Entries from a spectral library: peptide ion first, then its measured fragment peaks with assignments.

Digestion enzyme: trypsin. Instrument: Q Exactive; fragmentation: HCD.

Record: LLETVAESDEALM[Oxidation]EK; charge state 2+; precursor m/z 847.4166
1138.496 = 100% (y10), 938.427 = 71% (y8), 1074.493 = 51% (y10-CH4SO), 227.176 = 44% (b2),
199.181 = 41% (a2), 1067.461 = 37% (y9), 129.102 = 32% (y1-H2O), 939.454 = 31%,
1066.551 = 29%, 840.723 = 28%, 439.256 = 26% (b4-H2O), 775.397 = 26%,
841.061 = 24%, 1178.556 = 22%, 1058.537 = 21%, 266.126 = 21%,
1338.622 = 19% (y12), 841.526 = 14%, 303.178 = 14%, 1237.564 = 14% (y11),
294.120 = 14%, 851.379 = 13% (y7), 166.061 = 13%, 538.324 = 13% (b5-H2O),
777.899 = 13%, 965.482 = 12%, 1123.038 = 12%, 1467.669 = 12% (y13),
646.360 = 12%, 1326.678 = 12%, 343.163 = 12%, 136.076 = 12%,
1173.568 = 11% (y11-CH4SO), 733.998 = 11%, 536.274 = 11% (y4), 777.394 = 10%,
213.088 = 10%, 1003.464 = 10% (y9-CH4SO), 1079.458 = 10%, 296.197 = 10%,
175.120 = 10%, 533.267 = 10%, 1178.063 = 10%, 183.088 = 10%,
201.124 = 10%, 659.348 = 9%, 840.393 = 9%, 609.226 = 9%,
722.315 = 9%, 537.175 = 8%, 326.173 = 8%, 492.295 = 8%,
534.320 = 8%, 356.219 = 8% (b3), 215.140 = 7%, 387.172 = 7%,
243.135 = 7%, 120.080 = 7%, 173.129 = 6%, 211.664 = 6%,
185.165 = 5%, 169.097 = 5%, 159.092 = 5%
Posterior probability: 99%

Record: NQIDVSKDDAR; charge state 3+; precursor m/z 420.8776
246.157 = 100% (y2), 453.222 = 77% (y8++), 346.173 = 64% (y6++), 691.341 = 56% (y6),
476.212 = 40% (y4), 395.708 = 39% (y7++), 129.103 = 23%, 509.764 = 22% (y9++),
565.280 = 21% (y10-NH3++), 132.077 = 21%, 604.304 = 20% (y5), 361.184 = 20% (y3),
294.146 = 18% (y5-NH3++), 905.432 = 17% (y8), 409.533 = 16%, 409.201 = 16%,
389.849 = 15%, 277.118 = 15%, 660.286 = 15%, 175.120 = 13% (y1),
187.109 = 9% (int. VS), 226.083 = 9% (b2-NH3), 436.184 = 9%, 229.118 = 8% (int. ID),
209.057 = 8%, 790.405 = 7% (y7), 480.268 = 7%, 444.217 = 6% (y8-H2O++),
243.111 = 6% (b2), 514.754 = 6%, 280.131 = 6%, 136.076 = 5%,
1166.040 = 5%, 376.861 = 5%, 446.190 = 5% (int. SKDD), 431.196 = 5%,
340.155 = 5%, 149.024 = 5%, 464.259 = 5%, 197.129 = 5%,
564.785 = 5% (y10-H2O++), 403.196 = 5%, 302.656 = 4% (y5++), 216.135 = 4% (int. SK),
241.647 = 4%, 136.041 = 3%
Posterior probability: 99%

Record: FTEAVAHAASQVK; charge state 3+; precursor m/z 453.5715
120.081 = 100% (immonium F), 176.107 = 41%, 805.381 = 40%, 740.405 = 37% (y7),
403.195 = 37%, 221.129 = 37% (a2), 811.439 = 35% (y8), 603.347 = 32% (y6),
509.273 = 30%, 129.102 = 25% (y1-H2O), 370.705 = 23% (y7++), 147.113 = 22% (y1),
606.321 = 22% (y12++), 491.277 = 22% (y10++), 611.309 = 21%, 185.165 = 20%,
532.310 = 19% (y5), 161.092 = 18%, 130.086 = 16% (y1-NH3), 406.224 = 16% (y8++),
189.087 = 16%, 375.186 = 16%, 302.136 = 15% (int. TEA), 143.081 = 15% (int. AA),
374.687 = 14%, 555.803 = 14% (y11++), 173.128 = 13%, 231.094 = 12%,
729.437 = 12%, 728.428 = 12%, 575.298 = 11%, 546.795 = 11% (y11-H2O++),
187.144 = 10%, 910.513 = 10% (y9), 201.086 = 9% (int. EA), 284.161 = 9%,
904.454 = 9%, 396.539 = 9%, 981.541 = 9% (y10), 249.123 = 9% (b2),
159.092 = 9%, 175.072 = 9%, 496.272 = 8%, 579.298 = 8%,
455.757 = 8% (y9++), 203.103 = 8%, 209.103 = 8% (int. AH), 665.334 = 7%,
358.214 = 7%, 215.139 = 6%, 597.319 = 6% (y12-H2O++), 525.277 = 4%,
213.161 = 4%, 559.798 = 4%, 248.161 = 4%, 461.277 = 4% (y4),
966.465 = 4%, 748.366 = 4%, 251.167 = 4%, 443.727 = 4%,
447.566 = 4% (prec-H2O+++), 594.294 = 4%, 143.118 = 4%, 395.227 = 3%
Posterior probability: 99%

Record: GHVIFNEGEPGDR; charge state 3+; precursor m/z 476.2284
444.220 = 100% (y4), 222.614 = 33% (y4++), 294.156 = 26% (b3), 199.181 = 22%,
347.169 = 20% (y3), 630.285 = 20% (y6), 175.119 = 18% (y1), 407.241 = 16% (b4),
120.081 = 16% (immonium F), 554.310 = 12% (b5), 668.351 = 12% (b6), 195.088 = 11% (b2),
426.752 = 11%, 129.102 = 9%, 136.076 = 8%, 147.113 = 8%,
187.071 = 7% (int. EG), 854.414 = 7% (b8), 301.188 = 7%, 227.175 = 6%,
130.050 = 6%, 573.261 = 5% (y5), 130.086 = 5%, 603.286 = 5%,
837.385 = 5% (b8-NH3), 189.087 = 5%, 427.193 = 5% (y4-NH3), 173.128 = 5%,
621.298 = 4%, 384.188 = 3%, 228.098 = 3%, 376.690 = 3%,
127.087 = 3%, 290.146 = 2% (y2), 270.109 = 2% (int. PGD), 759.324 = 2% (y7),
346.140 = 2%, 330.142 = 2% (y3-NH3), 186.088 = 2%, 488.241 = 2%,
143.082 = 2%, 741.329 = 2%, 732.331 = 2%, 459.242 = 2%,
751.352 = 2%, 750.351 = 2%, 418.212 = 2%, 333.189 = 2%,
274.119 = 2%, 326.694 = 2%, 436.216 = 2%, 611.306 = 2%,
805.392 = 2%, 453.230 = 2%, 215.139 = 2%, 780.371 = 2% (b7-NH3),
423.220 = 2%, 203.103 = 2%, 656.358 = 2%, 214.119 = 2%,
449.705 = 2%, 594.263 = 2%, 555.244 = 2%, 386.165 = 2%
Posterior probability: 99%

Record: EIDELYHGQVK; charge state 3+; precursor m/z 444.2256
197.129 = 100%, 568.322 = 46% (y5), 245.078 = 41% (int. DE), 431.263 = 37% (y4),
731.386 = 35% (y6), 544.776 = 35% (y9++), 215.140 = 24% (a2), 478.255 = 23% (y8-H2O++),
129.066 = 22%, 422.739 = 19% (y7++), 284.664 = 19% (y5++), 359.029 = 19%,
217.083 = 18% (int. DE-CO), 366.196 = 17% (y6++), 147.113 = 16% (y1), 129.103 = 15% (y1-H2O),
487.753 = 15%, 225.124 = 14% (b2-H2O), 358.161 = 13% (b3), 130.087 = 12% (y1-NH3),
844.486 = 11%, 544.295 = 11%, 136.076 = 11% (immonium Y), 843.365 = 8%,
340.151 = 8% (b3-H2O), 422.216 = 7% (int. HGQV), 504.767 = 7%, 246.182 = 7% (y2),
438.218 = 6%, 487.263 = 6% (y8++), 249.160 = 6%, 585.280 = 6%,
301.130 = 6% (int. YH), 120.081 = 6%, 661.348 = 5%, 187.145 = 5%,
942.438 = 5%, 414.219 = 5%, 536.266 = 5% (y9-NH3++), 173.093 = 5%,
526.764 = 5%, 323.147 = 5% (int. HGQ), 201.088 = 5%, 710.326 = 5%,
535.770 = 4% (y9-H2O++), 181.061 = 4%, 875.428 = 4%, 248.161 = 4%,
188.071 = 4%, 169.134 = 4%, 186.088 = 4% (int. GQ), 348.678 = 4%,
599.295 = 4%, 658.289 = 3%, 550.319 = 3%, 486.210 = 3% (int. YHGQ),
497.248 = 3%, 312.157 = 3%, 185.166 = 3%, 305.137 = 3%,
611.309 = 3%, 243.135 = 3% (b2), 698.365 = 2%, 200.104 = 2%
Posterior probability: 99%

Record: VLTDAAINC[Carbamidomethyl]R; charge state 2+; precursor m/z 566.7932
920.426 = 100% (y8), 771.301 = 54%, 185.165 = 50% (a2), 704.349 = 49% (y6),
633.315 = 41% (y5), 819.378 = 37% (y7), 658.217 = 28%, 884.384 = 28%,
562.278 = 25% (y4), 491.223 = 25%, 213.161 = 19% (b2), 169.098 = 17%,
449.193 = 17% (y3), 560.281 = 15%, 141.103 = 12%, 697.327 = 12%,
183.149 = 10%, 288.120 = 7% (int. TDA), 175.120 = 6% (y1), 282.182 = 6%,
934.455 = 6%, 456.160 = 5%, 1033.511 = 5% (y9), 467.731 = 5%,
211.145 = 5%, 748.335 = 5%, 173.128 = 5%, 981.432 = 5%,
668.322 = 5%, 677.333 = 5%, 863.411 = 5%, 279.132 = 5%,
217.083 = 5% (int. TD), 127.087 = 5%, 359.157 = 4% (int. TDAA), 451.708 = 4% (y8-H2O++),
639.810 = 4%, 143.118 = 4%, 557.787 = 4% (prec-H2O++), 187.145 = 3% (int. LT-CO),
129.102 = 3%, 164.908 = 3%, 201.123 = 3%, 215.141 = 3% (int. LT),
130.065 = 2%, 136.076 = 2%
Posterior probability: 99%